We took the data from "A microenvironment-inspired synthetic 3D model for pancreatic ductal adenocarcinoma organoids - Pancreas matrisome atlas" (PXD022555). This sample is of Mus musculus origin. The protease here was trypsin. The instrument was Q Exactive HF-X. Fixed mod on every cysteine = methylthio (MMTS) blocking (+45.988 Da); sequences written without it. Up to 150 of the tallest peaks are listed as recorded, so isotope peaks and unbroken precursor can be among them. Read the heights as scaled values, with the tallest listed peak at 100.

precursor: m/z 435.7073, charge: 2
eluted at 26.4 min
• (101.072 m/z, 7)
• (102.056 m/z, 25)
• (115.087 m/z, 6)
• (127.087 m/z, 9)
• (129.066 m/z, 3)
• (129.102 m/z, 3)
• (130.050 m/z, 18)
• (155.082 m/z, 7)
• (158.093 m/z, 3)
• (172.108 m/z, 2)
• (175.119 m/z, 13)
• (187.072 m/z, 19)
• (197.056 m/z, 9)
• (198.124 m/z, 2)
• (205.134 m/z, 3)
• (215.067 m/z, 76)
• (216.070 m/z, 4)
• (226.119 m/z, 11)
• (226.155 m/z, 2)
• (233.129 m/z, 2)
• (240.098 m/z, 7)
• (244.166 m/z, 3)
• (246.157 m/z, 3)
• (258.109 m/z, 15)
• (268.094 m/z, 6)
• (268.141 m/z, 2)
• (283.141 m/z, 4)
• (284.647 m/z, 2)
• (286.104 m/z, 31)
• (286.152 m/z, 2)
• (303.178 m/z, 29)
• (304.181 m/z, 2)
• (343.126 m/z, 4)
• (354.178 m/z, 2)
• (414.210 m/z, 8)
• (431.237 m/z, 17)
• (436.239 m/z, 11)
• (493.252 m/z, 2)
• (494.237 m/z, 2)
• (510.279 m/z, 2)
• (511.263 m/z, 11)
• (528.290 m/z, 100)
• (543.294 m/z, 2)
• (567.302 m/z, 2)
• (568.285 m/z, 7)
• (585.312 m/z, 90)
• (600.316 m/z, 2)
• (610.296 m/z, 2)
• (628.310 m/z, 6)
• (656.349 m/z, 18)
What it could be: {"[Formyl]-GEAGPQGAR": 0.85}
Error: +1.0 ppm
Matched intensity: 88%
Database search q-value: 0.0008
Labelled peaks: 101.072 immonium Q, 102.056 immonium E, 127.087 int(GP-28), 129.066 int(AG), 155.082 int(GP), 158.093 y1-17, 175.119 y1, 187.072 a2, 197.056 b2-18, 198.124 int(PQ-28), 215.067 b2, 216.070 b2 isotope, 226.119 int(PQ), 246.157 y2, 258.109 a3, 268.094 b3-18, 283.141 int(GPQ), 284.647 y6-17^2+, 286.104 b3, 286.152 y3-17, 303.178 y3, 304.181 y3 isotope, 343.126 b4, 354.178 int(AGPQ), 414.210 y4-17, 431.237 y4, 511.263 y5-17, 528.290 y5, 568.285 y6-17, 585.312 y6, 656.349 y7